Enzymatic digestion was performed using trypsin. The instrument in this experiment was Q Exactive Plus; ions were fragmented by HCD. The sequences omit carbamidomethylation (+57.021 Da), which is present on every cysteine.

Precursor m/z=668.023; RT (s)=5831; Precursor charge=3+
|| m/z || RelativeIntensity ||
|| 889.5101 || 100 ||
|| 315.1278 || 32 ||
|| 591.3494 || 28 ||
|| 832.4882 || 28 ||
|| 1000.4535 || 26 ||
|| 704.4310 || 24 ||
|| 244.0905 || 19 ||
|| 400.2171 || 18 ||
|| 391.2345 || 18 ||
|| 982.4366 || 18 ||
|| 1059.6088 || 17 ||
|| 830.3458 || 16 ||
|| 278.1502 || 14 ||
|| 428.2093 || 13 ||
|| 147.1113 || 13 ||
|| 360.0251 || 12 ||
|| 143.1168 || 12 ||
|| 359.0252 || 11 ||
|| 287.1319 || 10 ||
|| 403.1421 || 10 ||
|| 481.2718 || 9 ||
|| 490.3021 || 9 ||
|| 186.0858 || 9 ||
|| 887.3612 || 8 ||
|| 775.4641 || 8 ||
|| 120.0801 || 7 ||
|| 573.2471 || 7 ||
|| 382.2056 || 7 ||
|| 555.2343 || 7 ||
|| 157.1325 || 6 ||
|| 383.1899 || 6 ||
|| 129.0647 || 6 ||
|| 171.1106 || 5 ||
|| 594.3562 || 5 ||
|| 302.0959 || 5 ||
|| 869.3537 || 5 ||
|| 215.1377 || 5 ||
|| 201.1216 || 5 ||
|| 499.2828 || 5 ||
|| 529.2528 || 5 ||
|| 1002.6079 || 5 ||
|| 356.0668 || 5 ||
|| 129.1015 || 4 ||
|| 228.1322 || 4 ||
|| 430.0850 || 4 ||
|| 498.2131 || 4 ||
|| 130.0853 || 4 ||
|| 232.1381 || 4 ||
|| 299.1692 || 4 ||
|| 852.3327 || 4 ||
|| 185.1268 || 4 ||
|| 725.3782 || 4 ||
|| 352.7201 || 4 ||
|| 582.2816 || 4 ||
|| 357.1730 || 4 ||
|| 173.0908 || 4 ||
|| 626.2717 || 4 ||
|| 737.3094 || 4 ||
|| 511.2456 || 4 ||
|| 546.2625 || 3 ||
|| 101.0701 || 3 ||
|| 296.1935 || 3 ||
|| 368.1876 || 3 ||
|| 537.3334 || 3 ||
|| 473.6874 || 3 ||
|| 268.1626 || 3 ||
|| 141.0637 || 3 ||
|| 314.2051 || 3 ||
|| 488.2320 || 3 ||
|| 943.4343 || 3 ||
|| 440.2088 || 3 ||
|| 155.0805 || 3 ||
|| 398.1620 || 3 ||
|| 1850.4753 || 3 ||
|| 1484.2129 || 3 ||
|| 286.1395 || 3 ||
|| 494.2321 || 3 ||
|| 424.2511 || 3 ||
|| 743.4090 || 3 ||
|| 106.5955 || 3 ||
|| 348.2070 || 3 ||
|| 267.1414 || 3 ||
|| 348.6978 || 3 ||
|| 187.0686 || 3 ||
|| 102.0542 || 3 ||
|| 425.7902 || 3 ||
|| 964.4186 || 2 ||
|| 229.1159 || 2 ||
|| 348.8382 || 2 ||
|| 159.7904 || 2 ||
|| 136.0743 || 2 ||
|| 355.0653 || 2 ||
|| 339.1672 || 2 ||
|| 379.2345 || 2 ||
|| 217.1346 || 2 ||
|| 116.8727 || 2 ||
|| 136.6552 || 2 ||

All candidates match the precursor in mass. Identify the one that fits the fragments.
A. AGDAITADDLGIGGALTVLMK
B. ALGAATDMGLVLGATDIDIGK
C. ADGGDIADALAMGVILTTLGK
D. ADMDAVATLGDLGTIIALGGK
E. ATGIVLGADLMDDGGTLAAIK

Choose A, AGDAITADDLGIGGALTVLMK. Per candidate, the matched b and y ions number 19 for A, 2 for B, 3 for C, 2 for D and 2 for E.

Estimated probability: 0.99
Matched peaks:
m/z 101.0701: a2
m/z 129.0647: b2
m/z 129.1015: y1-H2O
m/z 130.0853: y1-NH3
m/z 143.1168: int LG-CO
m/z 147.1113: y1
m/z 155.0805: int TA-H2O
m/z 157.1325: int AI-CO
m/z 171.1106: int LG
m/z 173.0908: int TA
m/z 185.1268: int AI
m/z 186.0858: int GGA
m/z 187.0686: int DA
m/z 201.1216: int TV
m/z 215.1377: int IT
m/z 228.1322: int GIG
m/z 229.1159: int DL
m/z 244.0905: b3
m/z 278.1502: y2
m/z 286.1395: int DLG
m/z 287.1319: a4
m/z 296.1935: int LTV-H2O
m/z 299.1692: int IGGA
m/z 302.0959: int ADD
m/z 314.2051: int LTV
m/z 315.1278: b4
m/z 352.7201: y6²⁺
m/z 357.1730: int GDAI
m/z 379.2345: y7-H2O²⁺
m/z 391.2345: y3
m/z 400.2171: a5
m/z 403.1421: int TADD
m/z 428.2093: b5
m/z 490.3021: y4
m/z 511.2456: b6-H2O
m/z 529.2528: b6
m/z 582.2816: b7-H2O
m/z 591.3494: y5
m/z 704.4310: y6
m/z 775.4641: y7
m/z 830.3458: b9
m/z 832.4882: y8
m/z 889.5101: y9
m/z 943.4343: b10
m/z 982.4366: b11-H2O
m/z 1000.4535: b11
m/z 1059.6088: y11